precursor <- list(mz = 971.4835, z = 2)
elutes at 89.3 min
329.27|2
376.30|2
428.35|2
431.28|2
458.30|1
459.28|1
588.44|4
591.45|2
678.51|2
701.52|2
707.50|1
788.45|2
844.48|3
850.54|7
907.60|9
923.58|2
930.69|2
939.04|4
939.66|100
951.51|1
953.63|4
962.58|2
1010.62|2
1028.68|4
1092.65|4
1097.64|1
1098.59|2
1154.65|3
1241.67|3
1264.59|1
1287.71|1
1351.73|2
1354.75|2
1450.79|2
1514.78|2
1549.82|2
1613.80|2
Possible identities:
1) [TMT6plex]-VVYSGDTM[Oxidation]PC[Carbamidomethyl]EALVR (90%)
Monoisotopic mass: 1940.9539 Da | Precursor mass error: -0.7 ppm | Intensity explained: 17% | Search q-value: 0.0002 | Protein: Zinc phosphodiesterase ELAC protein 2 (ELAC2, Q9BQ52) | Neutral mass: 1940.952 Da | Residues the ladder does not order: G5-D6, P9-E11, A12-R15
What each peak is:
- 329.27: b1+
- 428.35: b2+
- 458.30: y4+
- 591.45: b3+
- 678.51: b4+
- 844.48: y7+
- 850.54: b6+
- 951.51: b7+
- 962.58: prec-H2O++
- 1092.65: y9+
- 1098.59: b8+
- 1514.78: y13+
- 1613.80: y14+

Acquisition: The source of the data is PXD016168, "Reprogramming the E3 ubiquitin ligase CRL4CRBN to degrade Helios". Organism(s): Homo sapiens. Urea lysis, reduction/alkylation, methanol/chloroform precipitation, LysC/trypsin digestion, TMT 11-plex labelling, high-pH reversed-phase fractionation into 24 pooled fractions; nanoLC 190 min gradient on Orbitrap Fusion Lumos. The digest was prepared with trypsin. The spectra come from Orbitrap Fusion Lumos, and fragmentation was by CID. Expect fragment mass errors of up to 0.5 m/z.